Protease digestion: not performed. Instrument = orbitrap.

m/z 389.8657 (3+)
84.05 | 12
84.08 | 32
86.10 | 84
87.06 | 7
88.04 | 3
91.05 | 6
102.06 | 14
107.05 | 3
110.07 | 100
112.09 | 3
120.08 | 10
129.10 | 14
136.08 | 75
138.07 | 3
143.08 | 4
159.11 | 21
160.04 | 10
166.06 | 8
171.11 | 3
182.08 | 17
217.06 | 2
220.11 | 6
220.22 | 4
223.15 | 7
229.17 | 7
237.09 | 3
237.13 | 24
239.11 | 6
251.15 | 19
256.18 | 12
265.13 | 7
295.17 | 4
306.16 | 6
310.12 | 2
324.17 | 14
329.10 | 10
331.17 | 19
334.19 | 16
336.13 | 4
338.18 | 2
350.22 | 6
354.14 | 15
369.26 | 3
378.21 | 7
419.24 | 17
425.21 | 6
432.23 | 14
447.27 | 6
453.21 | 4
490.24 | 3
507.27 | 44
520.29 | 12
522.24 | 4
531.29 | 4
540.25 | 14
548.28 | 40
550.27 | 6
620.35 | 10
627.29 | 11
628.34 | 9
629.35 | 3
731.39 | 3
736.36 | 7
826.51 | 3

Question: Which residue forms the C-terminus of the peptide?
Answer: Y, that is, tyrosine.

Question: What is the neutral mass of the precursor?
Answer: Take the m/z, subtract 1.00728, multiply what remains by 3, and you get 1166.575 Da.

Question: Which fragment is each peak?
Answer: y1 +Y (182.08); y2 +L (295.17); y3 +H (432.23); y4 +V (531.29); y5 +P (628.34); b3 +SVH (324.17); b4 +T (425.21); b5 +D (540.25); b7 +PV (736.36); b3-H2O (306.16); b5-H2O (522.24); a2 (159.11); internal-HL-CO (223.15); internal-VH (237.13); internal-HT (239.11); internal-HL (251.15); internal-PVH (334.19); internal-HTD-H2O (336.13); internal-VHT (338.18); internal-VHL (350.22); internal-HTD (354.14); internal-PVHL (447.27); internal-VHTD (453.21); immonium L/I (86.10); immonium D (88.04); immonium H (110.07); immonium Y (136.08)

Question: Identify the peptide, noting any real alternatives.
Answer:
1. SVHTDPVHLY	99%
Probable second peptide in the scan: RVYEIGRQF (3+), giving b2 (256.18); b3 (419.24); y4 (507.27); b4 (548.28); y5 (620.35)